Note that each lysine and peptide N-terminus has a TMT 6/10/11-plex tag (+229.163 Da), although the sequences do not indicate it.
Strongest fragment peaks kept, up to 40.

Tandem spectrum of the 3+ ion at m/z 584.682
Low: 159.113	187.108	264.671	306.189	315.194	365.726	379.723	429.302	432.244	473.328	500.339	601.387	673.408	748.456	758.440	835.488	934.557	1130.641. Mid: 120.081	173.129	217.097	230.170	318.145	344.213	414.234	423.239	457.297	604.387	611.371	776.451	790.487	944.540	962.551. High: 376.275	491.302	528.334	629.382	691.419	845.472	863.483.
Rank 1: NLATFSVVSIDK
Match probability: 0.99
Chemical formula: C74[13C]8H136N16[15N]2O23; Calculated mass: 1751.0235 Da; Share of listed intensity explained: 88%; Bond coverage: 11 of 11; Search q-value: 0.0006; Protein: LD12946p (MSBP, Q9VXM4); Residues: 135-146; Species: Drosophila melanogaster; Residues whose order the peaks leave open: none
Matched peaks:
ion	m/z
y1	376.275
y2	491.302
y3	604.387
y4	691.419
y5	790.487
b1	344.213
b2	457.297
b3	528.334
b4	629.382
b5	776.451
b6	863.483
b7	962.551
y4-18	673.408
b4-18	611.371
b5-18	758.440
b6-18	845.472
b7-18	944.540
b9-18	1130.641
a2	429.302
a3	500.339
a4	601.387
a5	748.456
a6	835.488
a7	934.557
int SV-28	159.113
int SV	187.108
imm(F)	120.081
whole tag	230.170

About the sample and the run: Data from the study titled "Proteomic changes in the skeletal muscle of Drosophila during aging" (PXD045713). Sample origin: Drosophila melanogaster. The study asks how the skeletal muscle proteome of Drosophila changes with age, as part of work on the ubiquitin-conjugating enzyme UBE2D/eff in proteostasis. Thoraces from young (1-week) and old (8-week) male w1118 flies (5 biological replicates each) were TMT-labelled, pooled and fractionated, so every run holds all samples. Sample details: run type: fraction series; strain: w1118; material: thorax (skeletal muscle), male; mixed conditions: age 1 week and 8 weeks; fraction: 7. The enzyme used for digestion was trypsin. Fragmentation by HCD; spectra measured on Orbitrap Fusion.